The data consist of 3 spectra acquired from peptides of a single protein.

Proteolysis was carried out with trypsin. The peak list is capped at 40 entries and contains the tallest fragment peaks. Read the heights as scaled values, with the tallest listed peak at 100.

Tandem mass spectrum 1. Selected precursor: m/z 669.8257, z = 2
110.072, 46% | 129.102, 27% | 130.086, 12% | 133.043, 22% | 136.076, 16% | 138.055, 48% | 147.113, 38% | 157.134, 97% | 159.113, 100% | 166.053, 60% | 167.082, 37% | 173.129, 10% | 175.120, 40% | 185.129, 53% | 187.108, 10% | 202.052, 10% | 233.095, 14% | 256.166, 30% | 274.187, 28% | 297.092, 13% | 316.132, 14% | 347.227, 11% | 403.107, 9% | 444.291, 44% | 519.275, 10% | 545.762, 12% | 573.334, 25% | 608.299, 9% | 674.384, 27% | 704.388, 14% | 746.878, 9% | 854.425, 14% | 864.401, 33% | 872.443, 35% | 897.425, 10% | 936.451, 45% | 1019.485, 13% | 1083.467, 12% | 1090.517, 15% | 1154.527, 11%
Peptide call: AIAM(ox)DM(ox)TEGLVR (99%)
Peak annotations: 157.134 is a2, 175.120 is y1, 185.129 is b2, 256.166 is b3, 274.187 is y2, 444.291 is y4, 573.334 is y5, 674.384 is y6, 872.443 is y8-CH4SO, 936.451 is y8, 1019.485 is y9-CH4SO, 1083.467 is y9, 1090.517 is y10-CH4SO, 1154.527 is y10

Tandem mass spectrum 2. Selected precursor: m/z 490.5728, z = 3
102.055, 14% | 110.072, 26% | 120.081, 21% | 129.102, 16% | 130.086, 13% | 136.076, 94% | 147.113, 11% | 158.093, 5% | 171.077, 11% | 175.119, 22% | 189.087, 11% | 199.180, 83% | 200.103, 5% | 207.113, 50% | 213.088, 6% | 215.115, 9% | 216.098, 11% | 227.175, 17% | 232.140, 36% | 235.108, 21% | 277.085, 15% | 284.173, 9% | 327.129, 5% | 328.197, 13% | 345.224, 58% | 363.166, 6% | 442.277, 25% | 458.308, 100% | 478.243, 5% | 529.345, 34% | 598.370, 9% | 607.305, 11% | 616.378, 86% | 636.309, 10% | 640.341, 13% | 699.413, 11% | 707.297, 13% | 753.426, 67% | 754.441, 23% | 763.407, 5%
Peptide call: YAQSGAEM(ox)SALLGR (85%) / YAQSGSEMSALLGR (10%)
Peak annotations, assuming the first: 102.055 is Imm-E, 136.076 is Imm-Y, 158.093 is y1-NH3, 175.119 is y1, 199.180 is int(LL-CO), 200.103 is int(AQ), 207.113 is a2, 215.115 is y2-NH3, 216.098 is int(QS), 227.175 is int(LL), 232.140 is y2, 235.108 is b2, 277.085 is int(EM(ox)), 328.197 is y3-NH3, 345.224 is y3, 363.166 is b3, 458.308 is y4, 529.345 is y5, 598.370 is y6-H2O, 616.378 is y6, 699.413 is y7-CH4SO, 707.297 is b7, 763.407 is y7

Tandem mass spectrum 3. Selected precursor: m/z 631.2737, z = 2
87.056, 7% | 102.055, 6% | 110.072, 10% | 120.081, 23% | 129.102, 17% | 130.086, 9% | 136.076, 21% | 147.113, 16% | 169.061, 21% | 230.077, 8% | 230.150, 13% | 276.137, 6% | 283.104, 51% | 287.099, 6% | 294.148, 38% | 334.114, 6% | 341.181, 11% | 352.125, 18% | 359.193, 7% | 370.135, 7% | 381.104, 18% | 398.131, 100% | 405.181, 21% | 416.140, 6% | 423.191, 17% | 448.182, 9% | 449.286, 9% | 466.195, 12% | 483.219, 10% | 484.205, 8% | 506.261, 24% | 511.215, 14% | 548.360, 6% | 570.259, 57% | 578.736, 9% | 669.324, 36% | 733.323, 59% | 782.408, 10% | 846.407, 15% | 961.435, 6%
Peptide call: EGNDLYFEM(ox)K (99%)
Peak annotations: 87.056 is Imm-N, 102.055 is a1, 120.081 is Imm-F, 129.102 is y1-H2O, 130.086 is y1-NH3, 136.076 is Imm-Y, 147.113 is y1, 169.061 is b2-H2O, 230.077 is int(ND), 230.150 is y2-CH4SO, 276.137 is y2-H2O, 283.104 is b3-H2O, 287.099 is int(GND), 294.148 is y2, 359.193 is y3-CH4SO, 398.131 is b4-H2O, 405.181 is y3-H2O, 416.140 is b4, 423.191 is y3, 506.261 is y4-CH4SO, 511.215 is b5-H2O, 570.259 is y4, 669.324 is y5-CH4SO, 733.323 is y5, 782.408 is y6-CH4SO, 846.407 is y6, 961.435 is y7

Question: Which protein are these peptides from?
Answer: ATP synthase subunit beta (atpD, P55988, Helicobacter pylori).

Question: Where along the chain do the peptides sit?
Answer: AIAMDMTEGLVR (59-70), EGNDLYFEMK (191-200), YAQSGAEMSALLGR (254-267).

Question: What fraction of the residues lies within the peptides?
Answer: covered=36; length=469 residues; coverage=8%